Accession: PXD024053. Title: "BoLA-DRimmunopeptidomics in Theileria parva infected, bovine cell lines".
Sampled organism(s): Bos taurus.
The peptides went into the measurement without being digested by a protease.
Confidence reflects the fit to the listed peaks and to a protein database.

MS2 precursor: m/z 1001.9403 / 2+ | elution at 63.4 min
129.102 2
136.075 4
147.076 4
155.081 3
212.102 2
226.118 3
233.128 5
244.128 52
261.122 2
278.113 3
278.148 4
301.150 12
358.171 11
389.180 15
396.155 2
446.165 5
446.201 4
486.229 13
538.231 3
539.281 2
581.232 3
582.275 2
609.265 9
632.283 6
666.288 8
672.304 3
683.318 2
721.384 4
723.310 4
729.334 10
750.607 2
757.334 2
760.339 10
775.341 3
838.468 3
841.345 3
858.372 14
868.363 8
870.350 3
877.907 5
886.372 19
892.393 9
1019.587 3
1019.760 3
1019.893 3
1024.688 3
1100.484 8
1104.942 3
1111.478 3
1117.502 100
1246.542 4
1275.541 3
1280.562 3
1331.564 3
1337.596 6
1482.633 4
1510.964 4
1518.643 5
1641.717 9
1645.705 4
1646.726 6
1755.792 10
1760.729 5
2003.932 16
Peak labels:
* 147.08 = y1
* 244.13 = y2
* 301.15 = y3
* 358.17 = y4
* 486.23 = y5
* 672.30 = y6
* 729.33 = y7
* 892.39 = y8
* 1117.50 = y10
* 1280.56 = y11
* 1337.60 = y12
* 278.11 = b3
* 538.23 = b5
* 666.29 = b6
* 723.31 = b7
* 886.37 = b8
* 1111.48 = b10
* 1331.56 = b12
* 1645.71 = b14
* 226.12 = y2-H2O
* 1100.48 = y10-NH3
* 868.36 = b8-H2O
* 858.37 = a8
* 155.08 = int(GP)
* 212.10 = int(GGP)
* 233.13 = int(YP-CO)
* 261.12 = int(YP)
* 389.18 = int(PYQ)
* 446.20 = int(PYQG)
* 609.27 = int(PYQGY)
* 632.28 = int(PQYGW)
* 760.34 = int(PQYGWQ)
* 136.08 = Imm-Y
Rank 1: GGYPYQGYPQYGWQGGPQ, confident
Share of listed intensity explained: 74%
Bonds covered: 13 of 17
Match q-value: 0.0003
Precursor neutral mass: 2001.866 Da
Order not shown by the fragments: G1-Y3, P4-Y5, P9-Q10